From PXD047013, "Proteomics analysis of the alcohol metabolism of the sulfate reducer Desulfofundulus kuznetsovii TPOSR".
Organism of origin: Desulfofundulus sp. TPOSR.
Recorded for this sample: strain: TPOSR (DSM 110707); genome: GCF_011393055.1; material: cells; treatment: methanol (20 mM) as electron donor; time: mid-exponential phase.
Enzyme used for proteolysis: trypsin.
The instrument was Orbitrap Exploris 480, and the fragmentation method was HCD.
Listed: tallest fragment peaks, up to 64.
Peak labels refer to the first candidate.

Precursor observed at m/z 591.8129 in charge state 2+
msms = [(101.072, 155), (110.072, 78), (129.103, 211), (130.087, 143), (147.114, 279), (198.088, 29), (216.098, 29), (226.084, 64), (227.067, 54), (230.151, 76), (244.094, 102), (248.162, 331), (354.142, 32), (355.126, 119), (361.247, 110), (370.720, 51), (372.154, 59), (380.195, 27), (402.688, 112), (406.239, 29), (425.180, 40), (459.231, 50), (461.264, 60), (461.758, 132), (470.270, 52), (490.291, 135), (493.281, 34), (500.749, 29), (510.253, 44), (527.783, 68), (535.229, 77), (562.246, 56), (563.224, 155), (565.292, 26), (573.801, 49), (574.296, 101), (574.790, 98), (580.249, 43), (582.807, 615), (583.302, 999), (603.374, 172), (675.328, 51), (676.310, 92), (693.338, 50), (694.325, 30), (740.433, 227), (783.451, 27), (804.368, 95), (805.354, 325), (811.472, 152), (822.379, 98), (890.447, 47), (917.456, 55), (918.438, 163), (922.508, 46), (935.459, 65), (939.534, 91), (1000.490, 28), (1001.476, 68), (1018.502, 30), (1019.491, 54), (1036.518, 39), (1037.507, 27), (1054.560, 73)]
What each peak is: 101.072 a(1) | 110.072 imm H | 129.103 y(1)-H2O | 130.087 y(1)-NH3 | 147.114 y(1) | 216.098 a(2) | 226.084 b(2)-H2O | 227.067 b(2)-NH3 | 230.151 y(2)-H2O | 244.094 b(2) | 248.162 y(2) | 354.142 b(3)-H2O | 355.126 b(3)-NH3 | 361.247 y(3) | 370.720 y(6)²⁺ | 372.154 b(3) | 380.195 internal-HLE | 402.688 b(7)-H2O²⁺ | 406.239 y(7)²⁺ | 425.180 b(4)-H2O | 459.231 b(8)-H2O²⁺ | 461.264 y(8)-H2O²⁺ | 461.758 y(8)-NH3²⁺ | 470.270 y(8)²⁺ | 490.291 y(4) | 493.281 internal-HLEI | 527.783 y(9)²⁺ | 563.224 b(5)-NH3 | 580.249 b(5) | 582.807 precursor-H2O²⁺ | 583.302 precursor-NH3²⁺ | 603.374 y(5) | 675.328 b(6)-H2O | 676.310 b(6)-NH3 | 693.338 b(6) | 740.433 y(6) | 804.368 b(7)-H2O | 805.354 b(7)-NH3 | 811.472 y(7) | 822.379 b(7) | 917.456 b(8)-H2O | 918.438 b(8)-NH3 | 922.508 y(8)-NH3 | 935.459 b(8) | 939.534 y(8) | 1018.502 b(9)-H2O | 1019.491 b(9)-NH3 | 1036.518 b(9) | 1054.560 y(9)
Likeliest peptide: QDQAHLEITK 99%
Mods: none; Chemical formula: C50H83N15O18; Theoretical neutral mass: 1181.6041 Da; Error: +6.1 ppm; Bond coverage: 9 of 9; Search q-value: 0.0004; Termini: one end was not made by the enzyme; Order not shown by the fragments: none